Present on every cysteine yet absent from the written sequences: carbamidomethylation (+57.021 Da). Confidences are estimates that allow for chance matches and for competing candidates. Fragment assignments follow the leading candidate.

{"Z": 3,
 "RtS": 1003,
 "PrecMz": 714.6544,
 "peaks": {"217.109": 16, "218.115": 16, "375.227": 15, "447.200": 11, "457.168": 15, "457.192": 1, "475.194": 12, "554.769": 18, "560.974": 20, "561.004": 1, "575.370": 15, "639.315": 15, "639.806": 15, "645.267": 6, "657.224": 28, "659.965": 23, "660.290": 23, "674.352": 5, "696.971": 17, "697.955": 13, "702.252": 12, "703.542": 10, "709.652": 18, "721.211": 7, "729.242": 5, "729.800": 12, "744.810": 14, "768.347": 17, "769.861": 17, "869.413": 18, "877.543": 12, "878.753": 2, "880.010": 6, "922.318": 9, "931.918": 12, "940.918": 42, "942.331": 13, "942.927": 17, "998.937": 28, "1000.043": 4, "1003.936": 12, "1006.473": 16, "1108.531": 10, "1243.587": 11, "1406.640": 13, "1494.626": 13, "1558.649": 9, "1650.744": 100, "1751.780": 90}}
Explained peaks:
y3+: 375.23
y11++: 639.32
y13++: 768.35
y7+: 869.41
y16-H2O++: 931.92
y16++: 940.92
y8+: 1006.47
y12+: 1406.64
y14+: 1650.74
y15+: 1751.78
Hits:
1) FNETDEEGLTHFMSEVEK [0.99]
Elemental formula: C92H136N22O35S | Error: +7.2 ppm | Cleavages seen: 9 of 17 | Precursor neutral mass: 2140.941 Da | Order taken from the database: F1-N2, G8-T10, F12-E15, V16-K18

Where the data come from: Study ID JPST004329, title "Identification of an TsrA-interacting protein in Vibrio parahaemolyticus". Experimental condition: organism: Vibrio parahaemolyticus; strain: RIMD2210633. Digestion protease: trypsin.